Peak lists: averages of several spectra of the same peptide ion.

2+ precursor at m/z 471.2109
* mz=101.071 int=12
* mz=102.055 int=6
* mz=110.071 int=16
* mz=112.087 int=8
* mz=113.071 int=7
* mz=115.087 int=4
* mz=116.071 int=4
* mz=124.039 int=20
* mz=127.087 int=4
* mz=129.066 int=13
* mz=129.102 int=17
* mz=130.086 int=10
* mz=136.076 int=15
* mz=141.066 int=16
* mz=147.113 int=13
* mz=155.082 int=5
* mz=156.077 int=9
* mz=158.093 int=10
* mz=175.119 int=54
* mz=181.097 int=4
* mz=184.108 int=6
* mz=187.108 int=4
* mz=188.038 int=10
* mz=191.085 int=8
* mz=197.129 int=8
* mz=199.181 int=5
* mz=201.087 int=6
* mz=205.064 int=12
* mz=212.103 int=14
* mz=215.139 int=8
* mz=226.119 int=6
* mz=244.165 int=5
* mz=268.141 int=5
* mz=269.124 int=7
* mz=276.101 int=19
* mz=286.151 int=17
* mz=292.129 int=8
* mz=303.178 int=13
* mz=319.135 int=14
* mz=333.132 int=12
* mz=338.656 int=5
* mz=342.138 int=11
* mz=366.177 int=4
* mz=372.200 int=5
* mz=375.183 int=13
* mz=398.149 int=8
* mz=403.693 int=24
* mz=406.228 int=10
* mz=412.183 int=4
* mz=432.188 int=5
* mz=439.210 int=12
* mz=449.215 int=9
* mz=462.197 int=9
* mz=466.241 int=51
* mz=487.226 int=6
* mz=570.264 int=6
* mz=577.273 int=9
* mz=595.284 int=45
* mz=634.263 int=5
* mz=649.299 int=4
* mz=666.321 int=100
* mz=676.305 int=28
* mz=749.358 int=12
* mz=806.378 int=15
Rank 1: AGM[Oxidation]AEYQR
Reliability: 0.99
Elemental formula: C38H60N12O14S
Calculated mass: 940.4073 Da
Matched intensity: 56%
Protein: Protein YebF (yebF, P33219)
Location: 110-117
Order not shown by the fragments: A1-G2
Ions assigned:
* mz=101.071 int=12 "a2"
* mz=102.055 int=6 "immonium E"
* mz=110.071 int=16 "unknown"
* mz=112.087 int=8 "immonium R-NH3"
* mz=113.071 int=7 "unknown"
* mz=115.087 int=4 "unknown"
* mz=116.071 int=4 "unknown"
* mz=124.039 int=20 "unknown"
* mz=127.087 int=4 "unknown"
* mz=129.066 int=13 "b2"
* mz=129.102 int=17 "unknown"
* mz=130.086 int=10 "unknown"
* mz=136.076 int=15 "immonium Y"
* mz=141.066 int=16 "unknown"
* mz=147.113 int=13 "unknown"
* mz=155.082 int=5 "unknown"
* mz=156.077 int=9 "unknown"
* mz=158.093 int=10 "y1-NH3"
* mz=175.119 int=54 "y1"
* mz=181.097 int=4 "unknown"
* mz=184.108 int=6 "unknown"
* mz=187.108 int=4 "unknown"
* mz=188.038 int=10 "unknown"
* mz=191.085 int=8 "unknown"
* mz=197.129 int=8 "unknown"
* mz=199.181 int=5 "unknown"
* mz=201.087 int=6 "internal-AE"
* mz=205.064 int=12 "internal-GM[Oxidation]"
* mz=212.103 int=14 "b3-CH4SO"
* mz=215.139 int=8 "unknown"
* mz=226.119 int=6 "unknown"
* mz=244.165 int=5 "unknown"
* mz=268.141 int=5 "unknown"
* mz=269.124 int=7 "unknown"
* mz=276.101 int=19 "b3"
* mz=286.151 int=17 "y2-NH3"
* mz=292.129 int=8 "internal-YQ"
* mz=303.178 int=13 "y2"
* mz=319.135 int=14 "unknown"
* mz=333.132 int=12 "unknown"
* mz=338.656 int=5 "unknown"
* mz=342.138 int=11 "unknown"
* mz=366.177 int=4 "unknown"
* mz=372.200 int=5 "unknown"
* mz=375.183 int=13 "unknown"
* mz=398.149 int=8 "unknown"
* mz=403.693 int=24 "unknown"
* mz=406.228 int=10 "unknown"
* mz=412.183 int=4 "b5-CH4SO"
* mz=432.188 int=5 "unknown"
* mz=439.210 int=12 "precursor-CH4SO²⁺"
* mz=449.215 int=9 "y3-NH3"
* mz=462.197 int=9 "unknown"
* mz=466.241 int=51 "y3"
* mz=487.226 int=6 "unknown"
* mz=570.264 int=6 "unknown"
* mz=577.273 int=9 "y4-H2O"
* mz=595.284 int=45 "y4"
* mz=634.263 int=5 "unknown"
* mz=649.299 int=4 "y5-NH3"
* mz=666.321 int=100 "y5"
* mz=676.305 int=28 "unknown"
* mz=749.358 int=12 "y6-CH4SO"
* mz=806.378 int=15 "y7-CH4SO"

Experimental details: The material is from Escherichia coli. Which fragmentation method? HCD.